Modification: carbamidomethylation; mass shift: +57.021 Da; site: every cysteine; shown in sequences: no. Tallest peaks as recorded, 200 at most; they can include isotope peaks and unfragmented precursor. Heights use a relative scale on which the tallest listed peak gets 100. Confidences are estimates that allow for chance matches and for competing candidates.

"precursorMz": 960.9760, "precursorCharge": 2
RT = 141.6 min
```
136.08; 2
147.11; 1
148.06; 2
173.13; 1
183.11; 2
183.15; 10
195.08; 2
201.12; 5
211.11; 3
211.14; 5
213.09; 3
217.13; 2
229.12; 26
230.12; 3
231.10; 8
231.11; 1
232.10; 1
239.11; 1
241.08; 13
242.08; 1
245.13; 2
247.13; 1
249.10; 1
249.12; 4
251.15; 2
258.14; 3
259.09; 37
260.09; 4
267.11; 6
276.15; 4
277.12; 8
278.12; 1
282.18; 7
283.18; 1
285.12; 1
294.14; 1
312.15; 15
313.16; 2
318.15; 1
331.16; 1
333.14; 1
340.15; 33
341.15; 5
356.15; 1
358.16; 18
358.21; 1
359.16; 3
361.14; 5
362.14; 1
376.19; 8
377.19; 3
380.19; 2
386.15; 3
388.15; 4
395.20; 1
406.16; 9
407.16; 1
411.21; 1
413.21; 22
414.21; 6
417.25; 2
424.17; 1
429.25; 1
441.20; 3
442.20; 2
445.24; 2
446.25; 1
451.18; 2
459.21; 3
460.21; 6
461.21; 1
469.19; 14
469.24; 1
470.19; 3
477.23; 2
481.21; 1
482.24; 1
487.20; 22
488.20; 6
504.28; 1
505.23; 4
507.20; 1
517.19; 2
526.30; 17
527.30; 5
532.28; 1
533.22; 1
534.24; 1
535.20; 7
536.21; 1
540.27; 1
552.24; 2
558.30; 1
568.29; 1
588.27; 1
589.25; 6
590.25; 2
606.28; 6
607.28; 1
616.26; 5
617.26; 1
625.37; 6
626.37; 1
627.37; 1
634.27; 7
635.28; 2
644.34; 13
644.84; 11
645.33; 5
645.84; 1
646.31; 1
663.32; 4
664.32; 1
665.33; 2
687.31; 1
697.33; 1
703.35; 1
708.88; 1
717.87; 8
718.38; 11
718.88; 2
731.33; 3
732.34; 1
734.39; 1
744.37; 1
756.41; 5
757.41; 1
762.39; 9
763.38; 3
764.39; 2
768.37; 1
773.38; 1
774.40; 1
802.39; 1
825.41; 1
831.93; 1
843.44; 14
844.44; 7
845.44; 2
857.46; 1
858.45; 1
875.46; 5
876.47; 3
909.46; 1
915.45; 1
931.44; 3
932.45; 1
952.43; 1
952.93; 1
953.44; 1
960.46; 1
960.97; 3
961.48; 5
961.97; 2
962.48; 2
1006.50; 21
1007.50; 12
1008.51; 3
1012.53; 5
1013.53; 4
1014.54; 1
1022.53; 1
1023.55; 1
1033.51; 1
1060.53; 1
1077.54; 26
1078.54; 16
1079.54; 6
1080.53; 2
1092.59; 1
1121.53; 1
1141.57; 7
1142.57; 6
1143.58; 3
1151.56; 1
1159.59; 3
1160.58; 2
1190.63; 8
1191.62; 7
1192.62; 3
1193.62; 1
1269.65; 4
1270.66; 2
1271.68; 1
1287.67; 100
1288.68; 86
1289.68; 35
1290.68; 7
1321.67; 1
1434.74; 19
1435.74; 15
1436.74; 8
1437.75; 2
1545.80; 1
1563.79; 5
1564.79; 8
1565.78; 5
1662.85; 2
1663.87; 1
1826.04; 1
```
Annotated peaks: y1 +K = 147.11 | y2 +E = 276.15 | y3 +H = 413.21 | y4 +I = 526.30 | y5 +V = 625.37 | y6 +M = 756.41 | y7 +S = 843.44 | y8 +Y = 1006.50 | y9 +A = 1077.54 | y10 +I = 1190.63 | y11 +P = 1287.67 | y11^2 = 644.34 | y12 +F = 1434.74 | y12^2 = 717.87 | y13 +E = 1563.79 | y14 +V = 1662.85 | y14^2 = 831.93 | b2 +EE = 259.09 | b3 +V = 358.16 | b4 +E = 487.20 | b5 +F = 634.27 | b8 +PIA = 915.45 | y2-H2O = 258.14 | y3-H2O = 395.20 | y11-H2O = 1269.65 | y12-H2O^2 = 708.88 | b2-H2O = 241.08 | b3-H2O = 340.15 | b4-H2O = 469.19 | b5-H2O = 616.26 | a2 = 231.10 | a4 = 459.21 | a5 = 606.28 | precursor^2 = 960.97 | int(PI-CO) = 183.15 | int(EV-CO) = 201.12 | int(EV-H2O) = 211.11 | int(PI) = 211.14 | int(FP-CO) = 217.13 | int(EV) = 229.12 | int(HE-CO) = 239.11 | int(FP) = 245.13 | int(HE-H2O) = 249.10 | int(EF-CO) = 249.12 | int(IH) = 251.15 | int(HE) = 267.11 | int(EF) = 277.12 | int(PIA) = 282.18 | int(SMV) = 318.15 | int(VEF) = 376.19 | int(IHE) = 380.19 | int(FPIA) = 429.25 | int(PIAY) = 445.24 | int(YSMV) = 481.21 | int(EVEF) = 505.23 | int(PIAYS) = 532.28 | int(PIAYSM) = 663.32 | Imm-Y = 136.08 | int(EV) 13C = 230.12 | a2 13C = 232.10 | b2-H2O 13C = 242.08 | b2 13C = 260.09 | int(EF) 13C = 278.12 | int(PIA) 13C = 283.18 | b3-H2O 13C = 341.15 | b3 13C = 359.16 | int(VEF) 13C = 377.19 | y3 13C = 414.21 | b4-H2O 13C = 470.19 | b4 13C = 488.20 | y4 13C = 527.30 | a5 13C = 607.28 | b5-H2O 13C = 617.26 | y5 13C = 626.37 | y5 13C2 = 627.37 | b5 13C = 635.28 | y11^2 13C = 644.84 | y12^2 13C = 718.38 | y12^2 13C2 = 718.88 | y6 13C = 757.41 | y7 13C = 844.44 | y7 13C2 = 845.44 | precursor^2 13C = 961.48 | y8 13C = 1007.50 | y8 13C2 = 1008.51 | y9 13C = 1078.54 | y9 13C2 = 1079.54 | y10 13C = 1191.62 | y10 13C2 = 1192.62 | y10 13C3 = 1193.62 | y11-H2O 13C = 1270.66 | y11 13C = 1288.68 | y11 13C2 = 1289.68 | y11 13C3 = 1290.68 | y12 13C = 1435.74 | y12 13C2 = 1436.74 | y12 13C3 = 1437.75 | y13 13C = 1564.79 | y13 13C2 = 1565.78
Top candidate: EEVEFPIAYSMVIHEK
Confidence: confident, 99%
Calculated mass: 1919.9339 Da; Precursor mass error: +1.8 ppm; Protein: Beta-1,3-galactosyl-O-glycosyl-glycoprotein beta-1,6-N-acetylglucosaminyltransferase 3 (GCNT3, O95395); Residues: 127-142; Residues whose order the peaks leave open: none

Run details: The biological source of the sample is Homo sapiens. Experimental condition: strain: LoVo. The enzyme used for digestion was trypsin. The data were collected using HCD fragmentation.